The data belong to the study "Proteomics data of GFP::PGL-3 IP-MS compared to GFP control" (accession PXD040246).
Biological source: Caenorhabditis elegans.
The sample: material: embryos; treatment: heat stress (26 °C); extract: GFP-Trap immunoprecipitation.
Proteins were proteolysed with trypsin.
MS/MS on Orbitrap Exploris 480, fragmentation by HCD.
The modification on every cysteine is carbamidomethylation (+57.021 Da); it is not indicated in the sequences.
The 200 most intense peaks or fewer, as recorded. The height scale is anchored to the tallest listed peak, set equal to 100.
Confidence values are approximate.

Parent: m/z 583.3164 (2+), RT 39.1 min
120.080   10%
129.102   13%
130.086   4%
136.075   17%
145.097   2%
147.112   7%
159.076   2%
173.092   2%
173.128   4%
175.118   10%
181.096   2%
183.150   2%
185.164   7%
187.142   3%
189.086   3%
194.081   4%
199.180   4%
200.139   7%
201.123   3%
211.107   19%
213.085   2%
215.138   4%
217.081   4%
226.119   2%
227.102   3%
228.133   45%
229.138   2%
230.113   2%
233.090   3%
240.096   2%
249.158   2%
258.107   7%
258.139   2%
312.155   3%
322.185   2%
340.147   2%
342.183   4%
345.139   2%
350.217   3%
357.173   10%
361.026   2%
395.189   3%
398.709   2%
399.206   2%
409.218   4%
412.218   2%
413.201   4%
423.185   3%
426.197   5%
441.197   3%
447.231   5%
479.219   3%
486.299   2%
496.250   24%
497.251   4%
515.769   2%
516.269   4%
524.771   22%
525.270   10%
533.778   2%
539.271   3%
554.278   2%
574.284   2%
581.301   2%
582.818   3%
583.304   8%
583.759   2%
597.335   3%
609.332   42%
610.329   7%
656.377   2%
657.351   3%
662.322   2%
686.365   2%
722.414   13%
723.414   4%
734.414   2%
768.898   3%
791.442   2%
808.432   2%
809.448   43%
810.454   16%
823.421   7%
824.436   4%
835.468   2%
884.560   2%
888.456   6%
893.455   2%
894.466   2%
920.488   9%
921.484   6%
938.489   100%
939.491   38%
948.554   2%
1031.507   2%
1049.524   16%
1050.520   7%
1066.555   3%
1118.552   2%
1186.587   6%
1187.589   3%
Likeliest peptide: VQESIISSFR
Confidence: high, 99%
Mods: none | Elemental formula: C51H84N14O17 | Cleavages seen: 9 of 9 | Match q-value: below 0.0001 | Source protein: Translation initiation factor eIF2B subunit alpha (ZK1098.4, P34604) | Organism: Caenorhabditis elegans | Measured neutral mass: 1164.618 Da | Stretches of unproven order: none
Peaks accounted for: 175.118 -> y1; 322.185 -> y2; 409.218 -> y3; 496.250 -> y4; 609.332 -> y5; 722.414 -> y6; 809.448 -> y7; 938.489 -> y8; 1066.555 -> y9; 533.778 -> y9++; 228.133 -> b2; 357.173 -> b3; 479.219 -> y4-NH3; 791.442 -> y7-H2O; 1049.524 -> y9-NH3; 524.771 -> y9-H2O++; 211.107 -> b2-NH3; 340.147 -> b3-NH3; 426.197 -> b4-H2O; 200.139 -> a2; 173.128 -> int SI-CO; 189.086 -> int ES-CO; 201.123 -> int SI; 217.081 -> int ES; 230.113 -> int QE-CO; 240.096 -> int QE-H2O; 258.107 -> int QE; 345.139 -> int QES; 120.080 -> imm(F); 229.138 -> b2 isotope; 497.251 -> y4 isotope; 525.270 -> y9-H2O++ isotope; 610.329 -> y5 isotope; 723.414 -> y6 isotope; 810.454 -> y7 isotope; 939.491 -> y8 isotope; 1050.520 -> y9-NH3 isotope